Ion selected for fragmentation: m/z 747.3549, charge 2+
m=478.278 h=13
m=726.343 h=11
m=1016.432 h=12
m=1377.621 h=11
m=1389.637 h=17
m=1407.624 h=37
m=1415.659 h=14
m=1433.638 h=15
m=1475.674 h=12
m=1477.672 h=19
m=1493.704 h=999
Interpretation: NYSGGAITTEFGVR with a sodium ion in place of a proton (+21.982 Da) (unlocalised)
Certainty: 40%
Lower-ranked matches: nothing close
Precursor neutral mass: 1492.695 Da
Assignments: 1493.704 -> precursor, 478.278 -> y4, 1016.432 -> b10

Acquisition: Organism(s): Flavobacterium johnsoniae. Cleavage enzyme: trypsin. Which instrument? timsTOF Pro.